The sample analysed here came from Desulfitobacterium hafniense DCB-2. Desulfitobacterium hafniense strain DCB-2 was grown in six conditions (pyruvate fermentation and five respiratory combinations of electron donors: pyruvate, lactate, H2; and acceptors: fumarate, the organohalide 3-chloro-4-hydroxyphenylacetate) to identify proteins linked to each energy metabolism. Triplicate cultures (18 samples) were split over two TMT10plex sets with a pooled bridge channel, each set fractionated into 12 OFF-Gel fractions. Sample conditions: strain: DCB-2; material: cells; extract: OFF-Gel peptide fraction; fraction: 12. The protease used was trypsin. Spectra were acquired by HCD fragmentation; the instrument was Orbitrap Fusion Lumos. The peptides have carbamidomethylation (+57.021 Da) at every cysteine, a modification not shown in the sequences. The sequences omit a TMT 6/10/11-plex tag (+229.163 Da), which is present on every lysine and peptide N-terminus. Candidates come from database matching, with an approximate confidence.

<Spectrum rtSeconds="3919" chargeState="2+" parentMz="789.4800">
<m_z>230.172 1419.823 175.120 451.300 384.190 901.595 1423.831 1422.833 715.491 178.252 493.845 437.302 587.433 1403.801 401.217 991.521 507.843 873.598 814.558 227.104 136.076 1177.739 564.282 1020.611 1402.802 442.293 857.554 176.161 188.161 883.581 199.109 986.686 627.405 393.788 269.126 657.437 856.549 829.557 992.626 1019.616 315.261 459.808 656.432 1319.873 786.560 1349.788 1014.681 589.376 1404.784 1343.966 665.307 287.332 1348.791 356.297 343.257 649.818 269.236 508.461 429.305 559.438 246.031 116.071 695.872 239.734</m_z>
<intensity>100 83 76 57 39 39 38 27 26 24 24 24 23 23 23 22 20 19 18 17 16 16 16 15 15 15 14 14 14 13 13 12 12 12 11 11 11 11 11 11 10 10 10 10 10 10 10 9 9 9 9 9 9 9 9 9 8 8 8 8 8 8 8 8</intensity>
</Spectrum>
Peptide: KQVSIYPER
Assignment confidence: 99%
Elemental formula: C66[13C]8H122N16[15N]2O19; Mass error: +7.1 ppm; Intensity explained: 49%; Neutral mass: 1576.945 Da; Residues whose order the peaks leave open: P7-E8
Fragment matches: 175.120 -> y1, 401.217 -> y3, 564.282 -> y4, 991.521 -> y8, 587.433 -> b1, 715.491 -> b2, 814.558 -> b3, 901.595 -> b4, 451.300 -> b4++, 1014.681 -> b5, 507.843 -> b5++, 1177.739 -> b6, 589.376 -> b6++, 384.190 -> y3-NH3, 883.581 -> b4-H2O, 442.293 -> b4-H2O++, 559.438 -> a1, 786.560 -> a3, 873.598 -> a4, 986.686 -> a5, 136.076 -> immonium Y, 230.172 -> tag ion